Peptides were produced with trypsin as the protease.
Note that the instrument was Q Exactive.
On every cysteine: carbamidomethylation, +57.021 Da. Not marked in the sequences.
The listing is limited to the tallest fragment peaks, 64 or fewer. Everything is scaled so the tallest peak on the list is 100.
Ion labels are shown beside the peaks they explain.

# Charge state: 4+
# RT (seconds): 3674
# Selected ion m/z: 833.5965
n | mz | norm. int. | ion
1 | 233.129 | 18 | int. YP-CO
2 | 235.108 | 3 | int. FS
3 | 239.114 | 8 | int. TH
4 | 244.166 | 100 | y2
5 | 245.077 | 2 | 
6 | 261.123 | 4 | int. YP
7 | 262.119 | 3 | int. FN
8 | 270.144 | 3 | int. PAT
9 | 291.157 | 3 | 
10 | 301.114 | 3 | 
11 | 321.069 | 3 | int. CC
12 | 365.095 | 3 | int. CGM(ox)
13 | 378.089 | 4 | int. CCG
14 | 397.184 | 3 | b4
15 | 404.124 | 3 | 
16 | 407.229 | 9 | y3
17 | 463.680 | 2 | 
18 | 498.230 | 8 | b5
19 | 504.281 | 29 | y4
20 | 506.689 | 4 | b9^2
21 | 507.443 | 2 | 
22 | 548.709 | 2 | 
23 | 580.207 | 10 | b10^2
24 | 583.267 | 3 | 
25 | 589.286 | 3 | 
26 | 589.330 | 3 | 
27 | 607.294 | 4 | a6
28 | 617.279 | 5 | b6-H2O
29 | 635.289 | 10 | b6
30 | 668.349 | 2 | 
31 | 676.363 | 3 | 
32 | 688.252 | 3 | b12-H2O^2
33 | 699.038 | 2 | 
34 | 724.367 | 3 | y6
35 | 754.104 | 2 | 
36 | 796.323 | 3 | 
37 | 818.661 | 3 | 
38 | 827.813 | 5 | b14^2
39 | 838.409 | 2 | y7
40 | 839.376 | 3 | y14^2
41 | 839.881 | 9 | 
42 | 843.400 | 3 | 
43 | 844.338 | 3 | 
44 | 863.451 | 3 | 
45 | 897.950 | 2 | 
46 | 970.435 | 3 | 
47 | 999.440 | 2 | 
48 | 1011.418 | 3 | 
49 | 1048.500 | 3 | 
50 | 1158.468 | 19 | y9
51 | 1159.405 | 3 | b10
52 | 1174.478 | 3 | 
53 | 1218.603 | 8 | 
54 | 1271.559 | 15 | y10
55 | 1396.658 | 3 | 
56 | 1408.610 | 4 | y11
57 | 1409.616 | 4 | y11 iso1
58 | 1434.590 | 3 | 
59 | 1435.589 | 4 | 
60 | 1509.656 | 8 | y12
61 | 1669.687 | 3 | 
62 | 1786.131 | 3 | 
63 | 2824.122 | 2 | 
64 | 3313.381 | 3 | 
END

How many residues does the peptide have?
Its length is 28 residues.

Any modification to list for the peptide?
Yes. To report: oxidation on M10.

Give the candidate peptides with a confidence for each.
SATHTHCCGM(ox)FSFNPATHLCCNGYPYPK (confident, 99%)

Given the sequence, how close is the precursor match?
The error is +0.2 ppm, given a calculated m/z of 833.5963.

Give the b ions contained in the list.
b4, b5, b6, b9, b10 and b14.

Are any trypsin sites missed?
Missed cleavages: none.